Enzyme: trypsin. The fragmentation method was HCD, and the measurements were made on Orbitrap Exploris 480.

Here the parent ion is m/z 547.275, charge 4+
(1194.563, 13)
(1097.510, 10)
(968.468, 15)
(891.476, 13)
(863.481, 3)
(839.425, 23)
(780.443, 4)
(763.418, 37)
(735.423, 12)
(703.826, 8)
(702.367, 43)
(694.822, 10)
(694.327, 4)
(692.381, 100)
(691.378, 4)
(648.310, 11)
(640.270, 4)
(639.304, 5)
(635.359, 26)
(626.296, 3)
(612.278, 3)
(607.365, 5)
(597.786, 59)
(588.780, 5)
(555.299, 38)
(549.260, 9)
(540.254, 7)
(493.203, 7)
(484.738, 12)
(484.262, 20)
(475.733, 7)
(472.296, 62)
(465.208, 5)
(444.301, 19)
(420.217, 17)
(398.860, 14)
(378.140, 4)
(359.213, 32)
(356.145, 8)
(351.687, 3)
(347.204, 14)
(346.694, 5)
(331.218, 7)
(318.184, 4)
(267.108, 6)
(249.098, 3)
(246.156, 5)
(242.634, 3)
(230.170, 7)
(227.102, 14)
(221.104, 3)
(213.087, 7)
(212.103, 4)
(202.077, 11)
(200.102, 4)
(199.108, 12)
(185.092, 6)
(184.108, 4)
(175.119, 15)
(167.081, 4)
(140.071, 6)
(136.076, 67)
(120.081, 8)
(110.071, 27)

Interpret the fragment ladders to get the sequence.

The 4+ precursor ion, m/z 547.275, has neutral mass 2185.071 Da.

The y ions, taken from the C-terminus, build up from water plus a proton (19.018):
y1 175.119: +156.101 = R
y2 246.156: +71.037 = A
y3 347.204: +101.048 = T
y4 484.262: +137.058 = H
y5 555.299: +71.037 = A
y6 702.367: +147.068 = F
y7 839.425: +137.058 = H
y8 968.468: +129.043 = E
y9 1097.510: +129.042 = E
y10 1194.563: +97.053 = P
From the last y ion to the whole peptide (MH+): 991.52 = an unresolved gap

Beginning at a proton (1.007), read the b ions from the N-terminus:
b1 359.213: +358.206 = E with the terminal +229.16
b2 472.296: +113.083 = L/I
b3 635.359: +163.063 = Y
b4 692.381: +57.022 = G
b5 763.418: +71.037 = A
b6 891.476: +128.058 = Q

The complement of y 1194.563 lies 101.05 from b 891.476: T

Sequence matched: (+229.16)-EIYGAQTPEEHFAHTAR (theoretical mass 2185.076 Da). The ladders do not distinguish L from I.

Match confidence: 0.99
Identified fragments: [(110.071, "imm. H"), (120.081, "imm. F"), (136.076, "imm. Y"), (175.119, "y1"), (199.108, "TP internal"), (200.102, "AQ internal"), (227.102, "PE internal"), (230.170, "intact tag"), (242.634, "y4^2"), (246.156, "y2"), (249.098, "EH-H2O internal"), (267.108, "EH internal"), (331.218, "a1"), (347.204, "y3"), (351.687, "y6^2"), (356.145, "PEE internal"), (359.213, "b1"), (398.860, "y10^3"), (420.217, "y7^2"), (444.301, "a2"), (472.296, "b2"), (475.733, "y8-H2O^2"), (484.262, "y4"), (484.738, "y8^2"), (493.203, "PEEH internal"), (540.254, "y9-H2O^2"), (549.260, "y9^2"), (555.299, "y5"), (588.780, "y10-H2O^2"), (597.786, "y10^2"), (607.365, "a3"), (635.359, "b3"), (639.304, "y11-H2O^2"), (640.270, "PEEHF internal"), (648.310, "y11^2"), (692.381, "b4"), (702.367, "y6"), (703.826, "y12-NH3^2"), (735.423, "a5"), (763.418, "b5"), (839.425, "y7"), (863.481, "a6"), (891.476, "b6"), (968.468, "y8"), (1097.510, "y9"), (1194.563, "y10")]